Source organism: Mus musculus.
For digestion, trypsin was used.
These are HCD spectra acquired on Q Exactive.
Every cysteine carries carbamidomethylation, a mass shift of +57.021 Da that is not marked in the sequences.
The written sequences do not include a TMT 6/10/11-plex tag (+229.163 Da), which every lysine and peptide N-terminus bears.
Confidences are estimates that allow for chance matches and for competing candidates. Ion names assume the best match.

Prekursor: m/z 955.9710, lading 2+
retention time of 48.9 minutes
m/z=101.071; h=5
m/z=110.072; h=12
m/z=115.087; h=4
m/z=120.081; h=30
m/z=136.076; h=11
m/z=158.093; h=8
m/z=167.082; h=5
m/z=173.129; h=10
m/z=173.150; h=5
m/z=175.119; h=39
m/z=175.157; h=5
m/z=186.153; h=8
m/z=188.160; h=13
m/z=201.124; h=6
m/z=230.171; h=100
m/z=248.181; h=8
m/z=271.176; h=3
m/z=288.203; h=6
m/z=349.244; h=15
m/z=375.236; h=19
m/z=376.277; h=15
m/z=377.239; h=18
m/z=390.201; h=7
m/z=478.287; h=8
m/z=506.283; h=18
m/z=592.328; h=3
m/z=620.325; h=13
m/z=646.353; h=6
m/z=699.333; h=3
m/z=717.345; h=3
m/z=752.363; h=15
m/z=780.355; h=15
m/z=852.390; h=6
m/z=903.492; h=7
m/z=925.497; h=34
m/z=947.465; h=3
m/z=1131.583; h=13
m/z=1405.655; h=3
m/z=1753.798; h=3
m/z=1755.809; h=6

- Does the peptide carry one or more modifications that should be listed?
  Modifications to report: none.

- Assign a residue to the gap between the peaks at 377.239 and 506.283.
  Gap: 129.044 | Match: glutamate (E) | Residue mass: 129.043

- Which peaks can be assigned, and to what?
  175.119 [y1 +R], 288.203 [y2 +I], 375.236 [y3 +S], 646.353 [y6 +AAE], 903.492 [y9 +GSL], 1131.583 [y11 +PM], 1405.655 [y13 +NC], 377.239 [b1 +F], 506.283 [b2 +E], 620.325 [b3 +N], 780.355 [b4 +C], 158.093 [y1-17], 271.176 [y2-17], 349.244 [a1], 478.287 [a2], 592.328 [a3], 752.363 [a4], 173.129 [internal-SL-28], 201.124 [internal-SL], 120.081 [imm F], 230.171 [intact tag]

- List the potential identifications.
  {"FENCPMGSLAAESIR": "99%"}

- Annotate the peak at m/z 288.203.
  Peak m/z 288.203 -> y2: the last 2 residues (IR), charge 1+.